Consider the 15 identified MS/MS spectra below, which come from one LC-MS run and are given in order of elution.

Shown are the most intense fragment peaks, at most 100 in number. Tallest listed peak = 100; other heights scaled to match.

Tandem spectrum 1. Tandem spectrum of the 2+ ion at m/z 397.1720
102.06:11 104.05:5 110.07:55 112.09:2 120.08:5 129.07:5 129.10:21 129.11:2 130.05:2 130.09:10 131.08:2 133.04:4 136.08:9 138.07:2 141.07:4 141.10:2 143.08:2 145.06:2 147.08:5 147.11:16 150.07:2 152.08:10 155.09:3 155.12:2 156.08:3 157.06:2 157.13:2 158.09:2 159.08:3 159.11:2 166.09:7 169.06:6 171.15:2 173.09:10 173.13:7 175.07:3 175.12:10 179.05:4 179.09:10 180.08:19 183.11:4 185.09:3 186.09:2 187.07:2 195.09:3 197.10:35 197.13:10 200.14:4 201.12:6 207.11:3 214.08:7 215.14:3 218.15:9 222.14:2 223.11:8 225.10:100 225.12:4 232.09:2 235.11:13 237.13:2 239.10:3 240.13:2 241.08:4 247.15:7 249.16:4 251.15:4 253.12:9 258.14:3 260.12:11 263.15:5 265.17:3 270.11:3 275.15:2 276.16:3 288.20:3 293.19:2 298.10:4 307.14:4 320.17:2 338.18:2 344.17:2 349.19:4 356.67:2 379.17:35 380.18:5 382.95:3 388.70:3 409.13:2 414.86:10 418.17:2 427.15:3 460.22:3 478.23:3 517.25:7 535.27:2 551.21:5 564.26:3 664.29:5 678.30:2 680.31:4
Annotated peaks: 147.11 y1 +K; 218.15 y2 +A; 349.19 y3 +M; 478.23 y4 +E; 664.29 y6 +GE; 187.07 b2 +EG; 129.10 y1-H2O; 130.09 y1-NH3; 200.14 y2-H2O; 201.12 y2-NH3; 460.22 y4-H2O; 169.06 b2-H2O; 298.10 b3-H2O; 427.15 b4-H2O; 102.06 a1; 159.08 a2; 104.05 imm(M)
Top candidate: EGEEMAK
Confidence: probable
Could also be: none in contention

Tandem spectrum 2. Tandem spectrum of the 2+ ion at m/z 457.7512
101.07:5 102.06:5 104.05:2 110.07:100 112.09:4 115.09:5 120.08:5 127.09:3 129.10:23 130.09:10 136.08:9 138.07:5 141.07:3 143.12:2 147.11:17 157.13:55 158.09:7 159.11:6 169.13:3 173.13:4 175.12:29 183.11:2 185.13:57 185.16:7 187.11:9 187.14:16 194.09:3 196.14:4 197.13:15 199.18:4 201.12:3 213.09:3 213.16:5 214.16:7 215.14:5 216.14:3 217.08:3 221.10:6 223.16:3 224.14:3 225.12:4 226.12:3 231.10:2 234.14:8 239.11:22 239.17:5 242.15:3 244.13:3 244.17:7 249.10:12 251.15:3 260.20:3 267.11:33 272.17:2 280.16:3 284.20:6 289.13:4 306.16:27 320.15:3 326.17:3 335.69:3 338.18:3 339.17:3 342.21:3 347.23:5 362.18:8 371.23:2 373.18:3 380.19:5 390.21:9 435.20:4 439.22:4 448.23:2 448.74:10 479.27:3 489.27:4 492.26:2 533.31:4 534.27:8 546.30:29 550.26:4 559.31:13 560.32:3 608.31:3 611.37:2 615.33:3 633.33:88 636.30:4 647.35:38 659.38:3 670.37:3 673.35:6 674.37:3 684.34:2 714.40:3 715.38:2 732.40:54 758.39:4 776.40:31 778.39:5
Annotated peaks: 147.11 y1 +K; 234.14 y2 +S; 347.23 y3 +I; 559.31 y5 +PD; 280.16 y5²⁺; 673.35 y6 +N; 242.15 b2 +QL; 129.10 y1-H2O; 130.09 y1-NH3; 216.14 y2-H2O; 224.14 b2-H2O; 225.12 b2-NH3; 338.18 b3-H2O; 339.17 b3-NH3; 550.26 b5-H2O; 101.07 a1; 214.16 a2; 448.74 prec-H2O²⁺
Top candidate: QLNPDISK
Confidence: probable
Could also be: none in contention
Probable co-eluting peptide: HELVEMR, charge 2, m/z 457.23; its peaks: 175.12 y1; 267.11 b2; 306.16 y2; 380.19 b3; 435.20 y3; 534.27 y4; 647.35 y5; 776.40 y6

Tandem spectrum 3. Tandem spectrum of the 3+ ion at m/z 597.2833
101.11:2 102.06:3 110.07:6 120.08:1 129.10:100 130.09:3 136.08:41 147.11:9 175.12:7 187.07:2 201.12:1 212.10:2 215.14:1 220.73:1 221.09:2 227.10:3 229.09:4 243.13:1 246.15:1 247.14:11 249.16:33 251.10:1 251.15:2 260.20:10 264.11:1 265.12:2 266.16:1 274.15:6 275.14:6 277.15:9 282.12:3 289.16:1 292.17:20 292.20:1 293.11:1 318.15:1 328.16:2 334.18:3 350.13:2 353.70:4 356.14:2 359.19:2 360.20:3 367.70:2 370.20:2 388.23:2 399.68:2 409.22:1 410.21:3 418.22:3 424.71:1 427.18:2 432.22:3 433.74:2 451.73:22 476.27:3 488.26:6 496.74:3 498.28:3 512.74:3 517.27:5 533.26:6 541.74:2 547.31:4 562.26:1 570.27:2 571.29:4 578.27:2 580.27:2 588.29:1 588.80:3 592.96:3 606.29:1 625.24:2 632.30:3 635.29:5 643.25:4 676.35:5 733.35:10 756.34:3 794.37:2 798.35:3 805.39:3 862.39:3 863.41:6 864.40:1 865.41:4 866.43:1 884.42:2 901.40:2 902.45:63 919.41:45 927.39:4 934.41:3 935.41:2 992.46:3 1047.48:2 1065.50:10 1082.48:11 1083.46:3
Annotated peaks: 175.12 y1 +R; 246.15 y2 +A; 360.20 y3 +N; 488.26 y4 +Q; 635.29 y5 +M[+15.9949]; 318.15 y5²⁺; 798.35 y6 +Y; 399.68 y6²⁺; 927.39 y7 +E; 282.12 b3 +SGH; 410.21 b4 +K; 367.70 b7²⁺ +PNL; 432.22 b8²⁺ +E; 992.46 b9 +E; 496.74 b9²⁺; 578.27 b10²⁺ +Y; 571.29 y5-CH4SO; 264.11 b3-H2O; 359.19 b7-NH3²⁺; 101.11 imm(K); 102.06 imm(E); 110.07 imm(H); 136.08 imm(Y)
Top candidate: SGHKPNLEEYM[+15.9949]QNAR
Confidence: confident
Could also be: none in contention
Probable co-eluting peptide: KYPEEASELK, charge 2, m/z 597.31; its peaks: 147.11 y1; 260.20 y2; 292.17 b2; 476.27 y4; 676.35 y6; 805.39 y7; 902.45 y8; 934.41 b8; 1065.50 y9

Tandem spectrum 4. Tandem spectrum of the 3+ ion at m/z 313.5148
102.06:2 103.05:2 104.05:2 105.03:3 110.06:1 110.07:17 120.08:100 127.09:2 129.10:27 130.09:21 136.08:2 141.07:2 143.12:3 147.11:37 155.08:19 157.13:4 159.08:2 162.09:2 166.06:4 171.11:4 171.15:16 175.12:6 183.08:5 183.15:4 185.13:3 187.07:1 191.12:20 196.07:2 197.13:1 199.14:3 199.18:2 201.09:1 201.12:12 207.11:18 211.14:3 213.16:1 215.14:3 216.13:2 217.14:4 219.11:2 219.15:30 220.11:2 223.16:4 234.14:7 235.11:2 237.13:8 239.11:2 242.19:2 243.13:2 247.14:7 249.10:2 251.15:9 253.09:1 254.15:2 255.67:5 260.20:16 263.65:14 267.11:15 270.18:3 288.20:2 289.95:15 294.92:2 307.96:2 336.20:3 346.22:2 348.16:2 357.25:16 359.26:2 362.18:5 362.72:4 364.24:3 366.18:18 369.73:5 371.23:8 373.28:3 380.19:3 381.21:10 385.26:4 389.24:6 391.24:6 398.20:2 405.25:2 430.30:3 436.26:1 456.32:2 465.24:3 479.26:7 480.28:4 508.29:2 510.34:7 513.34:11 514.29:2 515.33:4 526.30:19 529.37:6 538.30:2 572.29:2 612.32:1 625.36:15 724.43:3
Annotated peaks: 147.11 y1 +K; 260.20 y2 +L; 373.28 y3 +I; 510.34 y4 +H; 255.67 y4²⁺; 369.73 y6²⁺ +DI; 405.25 y7²⁺ +A; 201.09 b2 +EA; 129.10 y1-H2O; 130.09 y1-NH3; 242.19 y2-H2O; 183.08 b2-H2O; 102.06 a1; 110.07 imm(H)
Top candidate: EADIHILK
Confidence: confident
Could also be: none in contention

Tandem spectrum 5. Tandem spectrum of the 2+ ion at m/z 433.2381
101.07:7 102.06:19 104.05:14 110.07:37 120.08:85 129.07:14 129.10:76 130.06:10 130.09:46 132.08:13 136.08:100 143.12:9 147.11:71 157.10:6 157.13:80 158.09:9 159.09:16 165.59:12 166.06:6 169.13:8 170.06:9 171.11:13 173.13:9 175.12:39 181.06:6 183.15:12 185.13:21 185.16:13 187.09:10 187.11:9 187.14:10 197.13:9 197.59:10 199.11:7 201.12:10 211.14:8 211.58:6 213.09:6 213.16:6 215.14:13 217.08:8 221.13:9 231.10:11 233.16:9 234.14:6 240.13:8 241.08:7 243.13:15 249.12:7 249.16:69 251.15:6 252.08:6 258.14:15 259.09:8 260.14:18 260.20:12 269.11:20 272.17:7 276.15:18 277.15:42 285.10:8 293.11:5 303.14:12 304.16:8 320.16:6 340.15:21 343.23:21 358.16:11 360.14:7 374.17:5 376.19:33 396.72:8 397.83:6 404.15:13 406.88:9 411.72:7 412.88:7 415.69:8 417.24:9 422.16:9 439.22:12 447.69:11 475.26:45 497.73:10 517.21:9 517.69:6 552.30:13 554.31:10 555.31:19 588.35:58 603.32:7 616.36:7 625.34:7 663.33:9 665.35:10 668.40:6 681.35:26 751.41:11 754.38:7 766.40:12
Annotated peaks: 147.11 y1 +K; 276.15 y2 +E; 439.22 y3 +Y; 552.30 y4 +L; 681.35 y5 +E; 185.13 b2 +AL; 129.10 y1-H2O; 130.09 y1-NH3; 258.14 y2-H2O; 663.33 y5-H2O; 157.13 a2; 102.06 imm(E); 136.08 imm(Y)
Top candidate: ALELYEK
Confidence: probable
Could also be: none in contention
Probable co-eluting peptide: LYIVGGSR, charge 2, m/z 432.75; its peaks: 175.12 y1; 277.15 b2; 376.19 y4; 475.26 y5; 588.35 y6; 751.41 y7

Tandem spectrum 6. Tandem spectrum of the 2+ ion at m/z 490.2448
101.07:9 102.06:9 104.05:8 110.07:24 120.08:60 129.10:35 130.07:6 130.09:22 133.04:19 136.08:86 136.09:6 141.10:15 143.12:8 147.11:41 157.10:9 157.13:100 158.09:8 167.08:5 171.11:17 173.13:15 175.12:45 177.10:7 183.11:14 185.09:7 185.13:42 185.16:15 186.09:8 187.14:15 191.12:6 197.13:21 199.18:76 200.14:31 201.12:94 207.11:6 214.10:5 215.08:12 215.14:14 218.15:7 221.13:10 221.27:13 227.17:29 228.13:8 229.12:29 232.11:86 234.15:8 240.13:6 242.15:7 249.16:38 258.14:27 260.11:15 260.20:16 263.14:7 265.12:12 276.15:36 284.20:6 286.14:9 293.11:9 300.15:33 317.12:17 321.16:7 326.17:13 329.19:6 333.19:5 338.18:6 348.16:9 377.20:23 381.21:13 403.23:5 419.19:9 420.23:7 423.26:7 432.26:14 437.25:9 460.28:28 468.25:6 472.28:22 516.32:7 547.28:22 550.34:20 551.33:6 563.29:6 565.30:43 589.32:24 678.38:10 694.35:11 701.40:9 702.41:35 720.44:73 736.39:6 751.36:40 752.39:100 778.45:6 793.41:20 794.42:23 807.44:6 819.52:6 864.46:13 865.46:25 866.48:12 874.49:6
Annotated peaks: 175.12 y1 +R; 333.19 y3 +AS; 432.26 y4 +V; 547.28 y5 +D; 694.35 y6 +F; 751.36 y7 +G; 864.46 y8 +L; 229.12 b2 +DL; 286.14 b3 +G; 158.09 y1-NH3; 201.12 a2; 258.14 a3; 120.08 imm(F)
Top candidate: DLGFDVASR
Confidence: confident
Could also be: none in contention

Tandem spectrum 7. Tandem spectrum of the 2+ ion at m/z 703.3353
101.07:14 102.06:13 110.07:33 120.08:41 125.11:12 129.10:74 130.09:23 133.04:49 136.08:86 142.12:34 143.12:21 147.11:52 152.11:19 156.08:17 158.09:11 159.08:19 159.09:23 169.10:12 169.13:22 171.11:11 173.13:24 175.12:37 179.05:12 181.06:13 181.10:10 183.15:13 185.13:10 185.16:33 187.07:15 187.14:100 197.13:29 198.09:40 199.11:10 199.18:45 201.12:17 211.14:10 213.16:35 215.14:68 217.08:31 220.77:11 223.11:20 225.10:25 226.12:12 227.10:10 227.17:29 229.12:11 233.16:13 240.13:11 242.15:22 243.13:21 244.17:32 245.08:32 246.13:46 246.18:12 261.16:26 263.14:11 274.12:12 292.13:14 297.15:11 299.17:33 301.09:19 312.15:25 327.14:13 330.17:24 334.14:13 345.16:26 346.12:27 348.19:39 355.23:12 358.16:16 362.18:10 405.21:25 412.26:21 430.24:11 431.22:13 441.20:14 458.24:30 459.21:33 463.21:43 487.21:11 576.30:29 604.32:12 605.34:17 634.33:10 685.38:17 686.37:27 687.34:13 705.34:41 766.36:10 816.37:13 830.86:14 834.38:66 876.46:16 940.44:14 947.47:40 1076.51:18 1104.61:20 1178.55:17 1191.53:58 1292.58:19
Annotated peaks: 147.11 y1 +K; 261.16 y2 +N; 348.19 y3 +S; 463.21 y4 +D; 576.30 y5 +L; 705.34 y6 +E; 834.38 y7 +E; 947.47 y8 +L; 1076.51 y9 +E; 1191.53 y10 +D; 1292.58 y11 +T; 215.14 b2 +LT; 330.17 b3 +D; 459.21 b4 +E; 129.10 y1-H2O; 130.09 y1-NH3; 687.34 y6-H2O; 816.37 y7-H2O; 197.13 b2-H2O; 312.15 b3-H2O; 441.20 b4-H2O; 187.14 a2; 431.22 a4; 346.12 TDE internal; 358.16 DEL internal; 487.21 DELE internal; 102.06 imm(E)
Top candidate: LTDELEELDSNK
Confidence: confident
Could also be: none in contention

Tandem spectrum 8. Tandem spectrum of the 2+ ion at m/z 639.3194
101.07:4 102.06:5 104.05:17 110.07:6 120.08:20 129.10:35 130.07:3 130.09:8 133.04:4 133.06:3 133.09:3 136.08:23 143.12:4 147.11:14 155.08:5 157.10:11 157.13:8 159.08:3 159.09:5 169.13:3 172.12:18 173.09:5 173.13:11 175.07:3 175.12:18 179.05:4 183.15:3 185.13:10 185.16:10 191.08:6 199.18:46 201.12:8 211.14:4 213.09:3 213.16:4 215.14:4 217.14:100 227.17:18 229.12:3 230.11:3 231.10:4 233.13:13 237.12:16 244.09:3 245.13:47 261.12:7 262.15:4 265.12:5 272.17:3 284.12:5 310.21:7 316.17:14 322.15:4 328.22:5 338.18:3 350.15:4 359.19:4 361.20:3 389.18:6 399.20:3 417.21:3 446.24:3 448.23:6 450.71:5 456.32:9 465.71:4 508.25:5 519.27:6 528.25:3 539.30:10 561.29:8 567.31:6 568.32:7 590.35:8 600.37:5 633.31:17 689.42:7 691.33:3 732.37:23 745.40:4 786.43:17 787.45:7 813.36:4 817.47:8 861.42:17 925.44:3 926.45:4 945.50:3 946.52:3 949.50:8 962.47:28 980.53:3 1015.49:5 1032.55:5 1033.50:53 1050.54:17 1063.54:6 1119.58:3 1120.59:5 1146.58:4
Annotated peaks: 175.12 y1 +R; 361.20 y2 +W; 448.23 y3 +S; 519.27 y4 +A; 633.31 y5 +N; 732.37 y6 +V; 861.42 y7 +E; 962.47 y8 +T; 1033.50 y9 +A; 1146.58 y10 +L; 245.13 b2 +ML; 316.17 b3 +A; 417.21 b4 +T; 1015.49 y9-H2O; 508.25 y9-H2O²⁺; 399.20 b4-H2O; 528.25 b5-H2O; 217.14 a2; 102.06 imm(E); 104.05 imm(M); 159.09 imm(W)
Top candidate: MLATEVNASWR
Confidence: confident
Could also be: none in contention
Probable co-eluting peptide: LITYGEGSPLVK, charge 2, m/z 638.86; its peaks: 147.11 y1; 227.17 b2; 328.22 b3; 456.32 y4; 600.37 y6; 786.43 y8; 949.50 y9; 1050.54 y10

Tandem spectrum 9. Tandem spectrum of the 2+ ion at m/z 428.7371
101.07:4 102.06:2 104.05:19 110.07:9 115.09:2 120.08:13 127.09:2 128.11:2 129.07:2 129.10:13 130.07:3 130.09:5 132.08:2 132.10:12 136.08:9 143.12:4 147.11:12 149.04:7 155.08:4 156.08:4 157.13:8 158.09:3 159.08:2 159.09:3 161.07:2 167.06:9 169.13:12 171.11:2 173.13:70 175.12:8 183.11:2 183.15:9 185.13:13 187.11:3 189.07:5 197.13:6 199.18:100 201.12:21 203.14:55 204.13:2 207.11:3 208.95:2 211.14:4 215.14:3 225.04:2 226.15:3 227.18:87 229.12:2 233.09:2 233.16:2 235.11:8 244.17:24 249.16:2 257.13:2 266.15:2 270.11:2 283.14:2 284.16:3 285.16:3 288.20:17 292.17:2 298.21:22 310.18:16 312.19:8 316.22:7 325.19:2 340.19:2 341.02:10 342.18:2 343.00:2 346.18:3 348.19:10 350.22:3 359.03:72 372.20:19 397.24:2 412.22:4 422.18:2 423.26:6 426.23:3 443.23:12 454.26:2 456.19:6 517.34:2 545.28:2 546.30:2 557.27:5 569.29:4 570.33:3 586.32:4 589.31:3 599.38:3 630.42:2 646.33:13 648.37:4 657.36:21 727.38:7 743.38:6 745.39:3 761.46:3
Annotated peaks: 175.12 y1 +R; 288.20 y2 +L; 589.31 y4 +WD; 646.33 y5 +G; 743.38 y6 +P; 372.20 y6²⁺; 211.14 b2 +LP; 158.09 y1-NH3; 183.15 a2; 159.09 imm(W)
Top candidate: LPGWDLR
Confidence: probable
Could also be: none in contention

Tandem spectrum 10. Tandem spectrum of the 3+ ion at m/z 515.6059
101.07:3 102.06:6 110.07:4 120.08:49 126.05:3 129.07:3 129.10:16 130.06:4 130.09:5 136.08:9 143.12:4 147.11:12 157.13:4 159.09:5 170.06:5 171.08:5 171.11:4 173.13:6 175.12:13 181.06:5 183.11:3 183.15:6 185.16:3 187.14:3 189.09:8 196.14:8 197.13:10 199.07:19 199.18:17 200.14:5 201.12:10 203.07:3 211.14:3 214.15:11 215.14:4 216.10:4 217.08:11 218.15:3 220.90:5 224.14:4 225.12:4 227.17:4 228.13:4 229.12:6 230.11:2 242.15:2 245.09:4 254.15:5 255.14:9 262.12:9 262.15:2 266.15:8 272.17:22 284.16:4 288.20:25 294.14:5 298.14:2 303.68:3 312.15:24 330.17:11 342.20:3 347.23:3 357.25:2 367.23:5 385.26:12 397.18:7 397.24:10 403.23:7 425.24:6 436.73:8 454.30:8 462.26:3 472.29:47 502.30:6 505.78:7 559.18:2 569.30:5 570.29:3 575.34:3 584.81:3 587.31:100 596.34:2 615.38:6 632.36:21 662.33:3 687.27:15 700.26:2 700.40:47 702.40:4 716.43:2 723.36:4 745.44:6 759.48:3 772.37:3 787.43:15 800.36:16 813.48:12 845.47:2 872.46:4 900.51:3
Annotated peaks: 147.11 y1 +K; 347.23 y3 +SL; 462.26 y4 +D; 575.34 y5 +L; 632.36 y6 +G; 745.44 y7 +I; 229.12 b4²⁺; 687.27 b6 +DD; 800.36 b7 +I; 129.10 y1-H2O; 130.09 y1-NH3; 772.37 a7
Top candidate: KPAC[+57.0215]DDIIGLDSLK
Confidence: probable
Could also be: none in contention

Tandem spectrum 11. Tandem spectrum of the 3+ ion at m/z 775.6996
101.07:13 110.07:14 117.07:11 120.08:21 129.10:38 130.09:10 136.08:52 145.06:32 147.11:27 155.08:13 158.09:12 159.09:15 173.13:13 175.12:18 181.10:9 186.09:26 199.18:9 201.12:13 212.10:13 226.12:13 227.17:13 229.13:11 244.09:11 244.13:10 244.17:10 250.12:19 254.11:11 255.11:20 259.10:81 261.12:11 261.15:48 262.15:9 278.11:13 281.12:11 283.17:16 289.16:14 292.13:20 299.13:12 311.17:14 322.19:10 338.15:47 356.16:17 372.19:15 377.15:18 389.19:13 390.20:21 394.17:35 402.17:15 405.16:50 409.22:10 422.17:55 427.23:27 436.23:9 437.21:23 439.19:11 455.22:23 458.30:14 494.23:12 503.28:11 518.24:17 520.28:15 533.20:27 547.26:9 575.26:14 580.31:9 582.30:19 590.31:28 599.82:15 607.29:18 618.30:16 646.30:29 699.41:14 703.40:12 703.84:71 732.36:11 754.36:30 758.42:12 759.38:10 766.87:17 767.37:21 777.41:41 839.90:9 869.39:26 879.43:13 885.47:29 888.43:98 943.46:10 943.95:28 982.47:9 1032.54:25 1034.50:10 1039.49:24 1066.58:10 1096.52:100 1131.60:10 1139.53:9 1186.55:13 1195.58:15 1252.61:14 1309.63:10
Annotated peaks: 147.11 y1 +K; 261.15 y2 +N; 390.20 y3 +E; 503.28 y4 +I; 590.31 y5 +S; 703.40 y6 +L; 1066.58 y9 +SYL; 839.90 y14²⁺; 888.43 y15²⁺ +P; 145.06 b2 +SG; 259.10 b3 +N; 422.17 b4 +Y; 129.10 y1-H2O; 130.09 y1-NH3; 244.13 y2-NH3; 372.19 y3-H2O; 879.43 y15-H2O²⁺; 943.46 y16-H2O²⁺; 943.95 y16-NH3²⁺; 533.20 b5-NH3; 117.07 a2; 394.17 a4; 101.07 imm(Q); 110.07 imm(H); 136.08 imm(Y); 159.09 imm(W)
Top candidate: SGNYQPSSWDHSYLLSIENK
Confidence: confident
Could also be: none in contention
Probable co-eluting peptide: SGPGGVGGLDFGNFGGR, charge 2, m/z 775.87; its peaks: 175.12 y1; 289.16 y3; 299.13 b4; 356.16 b5; 436.23 y4; 455.22 b6; 607.29 y6; 754.36 y7; 869.39 y8; 982.47 y9; 1039.49 y10; 1096.52 y11; 1195.58 y12; 1252.61 y13; 1309.63 y14

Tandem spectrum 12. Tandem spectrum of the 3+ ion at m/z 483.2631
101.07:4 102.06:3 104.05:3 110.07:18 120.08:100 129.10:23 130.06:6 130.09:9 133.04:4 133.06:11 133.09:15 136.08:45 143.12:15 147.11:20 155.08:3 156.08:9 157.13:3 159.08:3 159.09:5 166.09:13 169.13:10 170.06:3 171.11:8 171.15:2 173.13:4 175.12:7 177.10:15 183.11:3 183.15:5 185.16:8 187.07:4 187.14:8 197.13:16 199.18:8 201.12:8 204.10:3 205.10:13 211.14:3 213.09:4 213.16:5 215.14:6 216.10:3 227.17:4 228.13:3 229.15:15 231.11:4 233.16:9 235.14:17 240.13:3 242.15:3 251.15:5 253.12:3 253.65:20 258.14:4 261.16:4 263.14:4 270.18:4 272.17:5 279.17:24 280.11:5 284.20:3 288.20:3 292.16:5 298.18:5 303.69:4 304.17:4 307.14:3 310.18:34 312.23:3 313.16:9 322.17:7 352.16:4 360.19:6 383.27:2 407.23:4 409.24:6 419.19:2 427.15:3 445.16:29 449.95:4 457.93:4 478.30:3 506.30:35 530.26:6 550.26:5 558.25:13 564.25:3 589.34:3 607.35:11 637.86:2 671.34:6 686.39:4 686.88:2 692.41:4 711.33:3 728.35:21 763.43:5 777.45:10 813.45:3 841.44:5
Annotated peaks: 147.11 y1 +K; 310.18 y2 +Y; 409.24 y3 +V; 506.30 y4 +P; 253.65 y4²⁺; 607.35 y5 +T; 304.17 y5²⁺; 777.45 y7 +GI; 445.16 b3 +C[+57.0215]FH; 558.25 b4 +L; 671.34 b5 +L; 728.35 b6 +G; 841.44 b7 +I; 129.10 y1-H2O; 130.09 y1-NH3; 292.16 y2-H2O; 589.34 y5-H2O; 427.15 b3-H2O; 133.04 a1; 280.11 a2; 530.26 a4; 143.12 LG-CO internal; 169.13 PV-CO internal; 171.11 LG internal; 187.14 IT-CO internal; 197.13 PV internal; 199.18 LL-CO internal; 215.14 IT internal; 227.17 LL internal; 235.14 VY-CO internal; 251.15 HL internal; 263.14 VY internal; 284.20 LLG internal; 110.07 imm(H); 120.08 imm(F); 136.08 imm(Y)
Top candidate: C[+57.0215]FHLLGITPVYK
Confidence: confident
Could also be: none in contention

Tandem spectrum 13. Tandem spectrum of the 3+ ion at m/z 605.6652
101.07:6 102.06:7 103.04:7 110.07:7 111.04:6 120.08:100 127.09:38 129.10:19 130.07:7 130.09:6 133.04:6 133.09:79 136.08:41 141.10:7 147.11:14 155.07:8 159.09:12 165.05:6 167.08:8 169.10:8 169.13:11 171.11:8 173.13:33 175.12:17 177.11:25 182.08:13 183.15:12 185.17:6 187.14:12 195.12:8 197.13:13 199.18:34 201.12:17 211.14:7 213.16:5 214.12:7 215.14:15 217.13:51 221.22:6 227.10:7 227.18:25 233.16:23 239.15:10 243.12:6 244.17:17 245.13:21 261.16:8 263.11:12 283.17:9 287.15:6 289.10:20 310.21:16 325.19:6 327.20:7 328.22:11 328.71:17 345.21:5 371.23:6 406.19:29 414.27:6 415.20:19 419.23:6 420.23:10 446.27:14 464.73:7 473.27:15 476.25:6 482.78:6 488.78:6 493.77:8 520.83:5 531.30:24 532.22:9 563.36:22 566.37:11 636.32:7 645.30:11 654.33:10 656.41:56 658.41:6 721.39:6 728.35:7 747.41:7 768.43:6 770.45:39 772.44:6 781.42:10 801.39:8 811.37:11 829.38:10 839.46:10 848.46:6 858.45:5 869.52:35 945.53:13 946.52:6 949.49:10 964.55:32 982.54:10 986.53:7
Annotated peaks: 175.12 y1 +R; 446.27 y4 +SLA; 656.41 y6 +PI; 328.71 y6²⁺; 770.45 y7 +N; 869.52 y8 +V; 289.10 b3 +C[+57.0215]GA; 532.22 b6 +VSG; 645.30 b7 +L; 829.38 b9-H2O; 133.04 a1
Top candidate: C[+57.0215]GAVSGLTTVVNPISLAR
Confidence: probable
Could also be: none in contention

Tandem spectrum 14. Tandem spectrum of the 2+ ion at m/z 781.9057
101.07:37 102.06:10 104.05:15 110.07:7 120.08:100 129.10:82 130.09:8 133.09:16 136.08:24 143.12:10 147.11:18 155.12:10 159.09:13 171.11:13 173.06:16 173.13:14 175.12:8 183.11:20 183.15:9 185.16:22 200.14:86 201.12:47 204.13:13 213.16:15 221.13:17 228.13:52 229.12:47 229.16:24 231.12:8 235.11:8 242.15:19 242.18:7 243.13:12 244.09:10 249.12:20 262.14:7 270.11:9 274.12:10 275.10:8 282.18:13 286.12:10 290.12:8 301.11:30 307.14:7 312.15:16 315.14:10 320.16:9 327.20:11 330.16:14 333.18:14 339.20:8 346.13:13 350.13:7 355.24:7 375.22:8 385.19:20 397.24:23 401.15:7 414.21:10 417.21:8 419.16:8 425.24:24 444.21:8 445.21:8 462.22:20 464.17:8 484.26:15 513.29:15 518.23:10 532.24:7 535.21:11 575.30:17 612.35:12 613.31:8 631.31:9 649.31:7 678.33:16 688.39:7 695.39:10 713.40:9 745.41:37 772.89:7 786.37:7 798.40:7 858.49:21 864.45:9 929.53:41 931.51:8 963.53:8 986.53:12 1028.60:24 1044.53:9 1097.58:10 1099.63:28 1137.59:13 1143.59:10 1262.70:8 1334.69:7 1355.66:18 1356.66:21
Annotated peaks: 147.11 y1 +K; 204.13 y2 +G; 333.18 y3 +E; 462.22 y4 +E; 575.30 y5 +L; 688.39 y6 +L; 745.41 y7 +G; 858.49 y8 +L; 929.53 y9 +A; 1028.60 y10 +V; 1099.63 y11 +A; 1262.70 y12 +Y; 173.06 b2 +GD; 301.11 b3 +Q; 535.21 b5 +YA; 129.10 y1-H2O; 130.09 y1-NH3; 444.21 y4-H2O; 242.15 AVA internal; 355.24 AVAL internal; 101.07 imm(Q); 102.06 imm(E); 136.08 imm(Y)
Top candidate: GDQYAVALGLLEEGK
Confidence: confident
Could also be: none in contention

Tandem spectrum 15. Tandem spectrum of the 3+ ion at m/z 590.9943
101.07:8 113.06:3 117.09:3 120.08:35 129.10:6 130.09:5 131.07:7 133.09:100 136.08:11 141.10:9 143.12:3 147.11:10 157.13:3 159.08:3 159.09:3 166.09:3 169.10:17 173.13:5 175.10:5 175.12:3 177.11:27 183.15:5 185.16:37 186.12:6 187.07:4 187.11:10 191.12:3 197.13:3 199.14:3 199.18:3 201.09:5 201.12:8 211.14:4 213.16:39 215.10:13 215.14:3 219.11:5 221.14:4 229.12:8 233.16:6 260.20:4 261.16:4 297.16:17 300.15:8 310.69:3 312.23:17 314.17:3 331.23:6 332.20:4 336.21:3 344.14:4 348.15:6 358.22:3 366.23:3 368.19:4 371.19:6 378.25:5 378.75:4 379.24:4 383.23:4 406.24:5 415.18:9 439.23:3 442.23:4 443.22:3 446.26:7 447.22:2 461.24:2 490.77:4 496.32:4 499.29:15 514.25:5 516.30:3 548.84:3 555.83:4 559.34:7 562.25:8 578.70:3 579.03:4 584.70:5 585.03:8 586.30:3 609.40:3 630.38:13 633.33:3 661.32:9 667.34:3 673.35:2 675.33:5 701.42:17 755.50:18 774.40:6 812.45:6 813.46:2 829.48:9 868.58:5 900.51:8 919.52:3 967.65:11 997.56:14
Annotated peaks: 147.11 y1 +K; 260.20 y2 +I; 331.23 y3 +A; 446.26 y4 +D; 559.34 y5 +I; 630.38 y6 +A; 701.42 y7 +A; 829.48 y8 +Q; 900.51 y9 +A; 997.56 y10 +P; 499.29 y10²⁺; 555.83 y11²⁺ +L; 215.10 b2 +VD; 314.17 b3 +V; 514.25 b5 +EA; 661.32 b6 +F; 774.40 b7 +L; 129.10 y1-H2O; 130.09 y1-NH3; 812.45 y8-NH3; 406.24 y8-H2O²⁺; 490.77 y10-NH3²⁺; 187.11 a2; 633.33 a6; 297.16 PAQ internal; 300.15 VEA internal; 332.20 AFL internal; 344.14 DVE internal; 348.15 EAF internal; 368.19 PAQA internal; 371.19 AAID internal; 415.18 DVEA internal; 439.23 PAQAA internal; 447.22 VEAF internal; 461.24 EAFL internal; 101.07 imm(Q); 120.08 imm(F)
Top candidate: VDVEAFLPAQAAIDAIK
Confidence: confident
Could also be: none in contention

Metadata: organism=Arabidopsis thaliana. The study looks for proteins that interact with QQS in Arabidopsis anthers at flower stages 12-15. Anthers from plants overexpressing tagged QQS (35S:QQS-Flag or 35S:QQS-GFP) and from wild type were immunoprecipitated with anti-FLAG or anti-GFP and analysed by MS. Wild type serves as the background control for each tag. Recorded for this sample: material: anthers; time: flower stage 12-15; genotype: QQS overexpression (35S:QQS-Flag); extract: anti-FLAG immunoprecipitation. The protease here was trypsin. Fragmentation by HCD; spectra measured on LTQ.